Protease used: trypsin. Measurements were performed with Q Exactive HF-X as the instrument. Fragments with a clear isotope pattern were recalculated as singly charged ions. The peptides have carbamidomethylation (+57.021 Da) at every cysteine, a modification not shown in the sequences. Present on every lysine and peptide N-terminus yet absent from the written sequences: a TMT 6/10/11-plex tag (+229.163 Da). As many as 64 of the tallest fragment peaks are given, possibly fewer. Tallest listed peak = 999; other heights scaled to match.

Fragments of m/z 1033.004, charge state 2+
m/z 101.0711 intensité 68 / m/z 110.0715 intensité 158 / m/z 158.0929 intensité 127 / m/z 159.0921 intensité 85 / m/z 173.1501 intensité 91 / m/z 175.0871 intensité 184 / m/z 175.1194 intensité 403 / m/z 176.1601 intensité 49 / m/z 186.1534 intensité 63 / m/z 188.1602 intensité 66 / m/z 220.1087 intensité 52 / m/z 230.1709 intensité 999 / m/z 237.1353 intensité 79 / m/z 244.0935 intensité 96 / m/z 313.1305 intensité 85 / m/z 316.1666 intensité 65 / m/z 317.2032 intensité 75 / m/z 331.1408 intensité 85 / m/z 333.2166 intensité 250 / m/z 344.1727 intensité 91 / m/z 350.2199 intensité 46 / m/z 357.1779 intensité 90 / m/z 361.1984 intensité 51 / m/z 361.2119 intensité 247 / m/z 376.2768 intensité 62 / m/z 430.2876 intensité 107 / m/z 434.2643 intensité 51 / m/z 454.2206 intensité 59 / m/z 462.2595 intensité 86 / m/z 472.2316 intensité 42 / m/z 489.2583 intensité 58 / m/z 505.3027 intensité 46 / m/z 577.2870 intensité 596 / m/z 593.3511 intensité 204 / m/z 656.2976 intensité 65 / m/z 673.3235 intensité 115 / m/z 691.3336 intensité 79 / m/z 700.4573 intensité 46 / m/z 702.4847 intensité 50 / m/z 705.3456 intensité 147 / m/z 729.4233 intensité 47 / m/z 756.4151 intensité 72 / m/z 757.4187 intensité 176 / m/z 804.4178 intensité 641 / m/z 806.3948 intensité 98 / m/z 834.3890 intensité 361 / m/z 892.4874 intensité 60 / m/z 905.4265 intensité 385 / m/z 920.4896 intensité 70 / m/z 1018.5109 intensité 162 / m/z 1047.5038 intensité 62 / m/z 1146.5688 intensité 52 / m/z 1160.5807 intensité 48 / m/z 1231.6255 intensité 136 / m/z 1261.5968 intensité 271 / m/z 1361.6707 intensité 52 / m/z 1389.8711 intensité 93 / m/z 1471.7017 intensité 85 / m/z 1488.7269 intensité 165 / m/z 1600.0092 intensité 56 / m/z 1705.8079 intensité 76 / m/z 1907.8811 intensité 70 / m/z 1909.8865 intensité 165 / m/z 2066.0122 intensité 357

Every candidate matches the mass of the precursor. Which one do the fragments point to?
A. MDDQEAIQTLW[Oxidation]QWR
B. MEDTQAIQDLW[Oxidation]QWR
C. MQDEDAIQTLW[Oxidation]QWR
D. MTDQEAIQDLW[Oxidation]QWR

Option: D; peptide: MTDQEAIQDLW[Oxidation]QWR.

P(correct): 90%
What each peak is: 101.0711: immonium Q | 158.0929: y1-NH3+ | 159.0921: immonium W | 175.1194: y1+ | 230.1709: intact tag | 244.0935: int. DQ | 316.1666: int. LW[Oxidation] | 331.1408: int. W[Oxidation]Q | 333.2166: a1+ | 344.1727: y2-NH3+ | 357.1779: int. IQD | 361.1984: y2+ | 361.2119: b1+ | 434.2643: a2+ | 462.2595: b2+ | 472.2316: y3-NH3+ | 489.2583: y3+ | 577.2870: b3+ | 673.3235: y4-H2O+ | 691.3336: y4+ | 705.3456: b4+ | 804.4178: y5+ | 806.3948: a5+ | 834.3890: b5+ | 905.4265: b6+ | 1018.5109: b7+ | 1047.5038: y7+ | 1146.5688: b8+ | 1160.5807: y8+ | 1231.6255: y9+ | 1261.5968: b9+ | 1471.7017: y11-NH3+ | 1488.7269: y11+